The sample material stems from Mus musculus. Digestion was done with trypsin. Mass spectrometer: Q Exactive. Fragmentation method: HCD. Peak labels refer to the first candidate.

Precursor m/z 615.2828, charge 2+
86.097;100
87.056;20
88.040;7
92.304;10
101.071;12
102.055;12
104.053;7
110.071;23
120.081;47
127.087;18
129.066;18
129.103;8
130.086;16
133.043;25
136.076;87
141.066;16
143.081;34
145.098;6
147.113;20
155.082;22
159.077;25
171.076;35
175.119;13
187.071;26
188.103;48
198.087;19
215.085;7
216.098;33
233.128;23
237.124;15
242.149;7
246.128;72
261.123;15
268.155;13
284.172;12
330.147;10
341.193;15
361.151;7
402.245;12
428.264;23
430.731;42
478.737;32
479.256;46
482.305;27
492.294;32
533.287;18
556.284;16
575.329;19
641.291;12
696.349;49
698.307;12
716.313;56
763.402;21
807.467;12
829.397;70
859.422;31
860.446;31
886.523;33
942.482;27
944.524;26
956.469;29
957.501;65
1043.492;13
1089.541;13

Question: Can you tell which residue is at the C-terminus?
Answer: The residue is arginine (R).

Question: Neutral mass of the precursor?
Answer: Computed: 1228.551 Da. Method: (m/z − 1.00728) × 2.

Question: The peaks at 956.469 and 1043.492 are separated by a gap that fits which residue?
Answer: The gap amounts to 87.023; the matching residue is serine (S) at residue mass 87.032.

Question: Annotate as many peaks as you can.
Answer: imm. L/I (86.097), imm. N (87.056), imm. E (102.055), imm. M (104.053), imm. Y (136.076), a2 (159.077), y1 (175.119), b2 (187.071), y3 (402.245), y7^2 (478.737), y4 (533.287), y5 (696.349), y6 (859.422), y7 (956.469), y8 (1043.492)

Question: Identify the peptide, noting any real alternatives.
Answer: GESPYYMLNR (high)

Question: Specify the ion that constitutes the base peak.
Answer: Assignment for m/z 86.097: imm. L/I, i.e. the immonium ion of leucine or isoleucine.

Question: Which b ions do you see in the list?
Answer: b2.

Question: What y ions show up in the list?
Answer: y1, y3, y4, y5, y6, y7 and y8.